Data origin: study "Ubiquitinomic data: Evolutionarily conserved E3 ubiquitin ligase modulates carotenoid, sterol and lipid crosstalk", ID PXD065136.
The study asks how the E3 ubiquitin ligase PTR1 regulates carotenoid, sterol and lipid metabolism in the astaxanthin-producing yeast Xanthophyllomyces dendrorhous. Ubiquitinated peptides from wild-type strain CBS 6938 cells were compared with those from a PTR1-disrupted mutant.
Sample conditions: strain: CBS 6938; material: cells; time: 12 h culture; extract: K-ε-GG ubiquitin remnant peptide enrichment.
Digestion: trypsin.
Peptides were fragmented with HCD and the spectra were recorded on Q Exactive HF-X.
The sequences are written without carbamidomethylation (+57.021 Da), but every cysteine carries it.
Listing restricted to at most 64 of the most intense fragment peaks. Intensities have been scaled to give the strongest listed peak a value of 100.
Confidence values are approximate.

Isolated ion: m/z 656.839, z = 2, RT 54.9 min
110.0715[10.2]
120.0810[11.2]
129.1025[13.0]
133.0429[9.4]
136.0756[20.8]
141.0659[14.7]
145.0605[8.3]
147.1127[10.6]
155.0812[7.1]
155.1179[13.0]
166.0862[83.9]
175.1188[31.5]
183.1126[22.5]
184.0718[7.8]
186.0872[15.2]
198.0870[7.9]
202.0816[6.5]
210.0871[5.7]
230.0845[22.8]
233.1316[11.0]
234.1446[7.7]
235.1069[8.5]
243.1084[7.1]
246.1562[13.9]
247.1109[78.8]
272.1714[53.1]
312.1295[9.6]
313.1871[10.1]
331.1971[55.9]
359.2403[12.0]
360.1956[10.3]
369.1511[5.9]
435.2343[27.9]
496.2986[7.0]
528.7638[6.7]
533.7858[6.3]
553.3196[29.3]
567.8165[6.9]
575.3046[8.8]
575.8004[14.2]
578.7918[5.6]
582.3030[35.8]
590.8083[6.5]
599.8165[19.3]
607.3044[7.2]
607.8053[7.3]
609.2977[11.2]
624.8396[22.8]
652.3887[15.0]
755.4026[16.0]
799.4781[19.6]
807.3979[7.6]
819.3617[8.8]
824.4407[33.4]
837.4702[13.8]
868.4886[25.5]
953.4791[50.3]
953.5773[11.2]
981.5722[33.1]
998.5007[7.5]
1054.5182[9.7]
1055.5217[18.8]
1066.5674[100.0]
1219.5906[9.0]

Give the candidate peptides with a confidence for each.
VM[+15.9949]IEK[+114.0429]FYPR
Reliability: 99%
Also possible: n/a

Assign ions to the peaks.
120.0810 Imm-F | 136.0756 Imm-Y | 175.1188 y(1) | 183.1126 b(2)-CH4SO | 247.1109 b(2) | 272.1714 y(2) | 360.1956 b(3) | 435.2343 y(3) | 533.7858 y(7)++ | 575.3046 y(8)-CH4SO++ | 582.3030 y(4) | 607.3044 y(8)++ | 607.8053 y(8)++ isotope | 624.8396 precursor-CH4SO++ | 824.4407 y(5) | 953.4791 y(6) | 1066.5674 y(7)
Probable second peptide in the scan: GGAGSGGGSCYGCGQVGHLAR, 3+, precursor 655.62. Ions: 186.0872 b(3) | 243.1084 b(4) | 246.1562 y(2) | 359.2403 y(3) | 496.2986 y(4) | 553.3196 y(5) | 652.3887 y(6) | 837.4702 y(8) | 1054.5182 y(10)